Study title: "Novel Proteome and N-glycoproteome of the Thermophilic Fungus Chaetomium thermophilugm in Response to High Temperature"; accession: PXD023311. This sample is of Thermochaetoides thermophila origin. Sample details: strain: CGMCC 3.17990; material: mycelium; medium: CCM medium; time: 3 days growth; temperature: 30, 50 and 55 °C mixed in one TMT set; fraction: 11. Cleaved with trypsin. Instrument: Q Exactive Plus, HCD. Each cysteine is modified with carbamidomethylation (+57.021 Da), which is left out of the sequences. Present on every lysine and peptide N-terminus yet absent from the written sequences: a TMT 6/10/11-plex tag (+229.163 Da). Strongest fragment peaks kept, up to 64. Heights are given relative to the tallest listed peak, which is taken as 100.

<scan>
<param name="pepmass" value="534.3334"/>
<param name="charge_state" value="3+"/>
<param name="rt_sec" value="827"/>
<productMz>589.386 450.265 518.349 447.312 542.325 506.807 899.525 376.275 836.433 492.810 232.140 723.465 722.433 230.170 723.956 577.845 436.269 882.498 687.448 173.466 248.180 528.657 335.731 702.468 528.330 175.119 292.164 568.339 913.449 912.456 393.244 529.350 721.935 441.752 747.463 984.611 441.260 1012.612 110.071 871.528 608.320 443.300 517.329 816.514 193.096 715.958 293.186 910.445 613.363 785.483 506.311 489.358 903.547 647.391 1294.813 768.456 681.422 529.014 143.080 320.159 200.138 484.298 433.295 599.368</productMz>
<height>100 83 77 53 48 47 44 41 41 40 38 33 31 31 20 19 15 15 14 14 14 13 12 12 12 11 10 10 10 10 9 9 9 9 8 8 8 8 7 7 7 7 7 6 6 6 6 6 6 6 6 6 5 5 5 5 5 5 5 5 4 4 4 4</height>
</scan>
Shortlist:
- RAQISNIAAAK (very high, 99%)
Chemical formula: C64[13C]8H127N19[15N]2O19; Mass error: -2.7 ppm; Source protein: T-complex protein 1 subunit gamma (CTHT_0002430, G0RZC0); Observed mass: 1599.978 Da; Order not fixed by the main ion series: R1-Q3
Labelled peaks:
y4: 589.386
b6++: 450.265
y3: 518.349
y2: 447.312
b8++: 542.325
b7++: 506.807
b6: 899.525
y1: 376.275
tag ion: 230.170
b9++: 577.845
b6-NH3: 882.498
precursor-NH3+++: 528.657
y5: 702.468
precursor-H2O+++: 528.330
b3-NH3: 568.339
b5++: 393.244
b6-NH3++: 441.752
a7: 984.611
b6-H2O++: 441.260
b7: 1012.612
a6: 871.528
y6: 816.514
b3++: 293.186
b10++: 613.363
b5: 785.483
y7: 903.547
b5-NH3: 768.456
b4-NH3: 681.422
internal AA: 143.080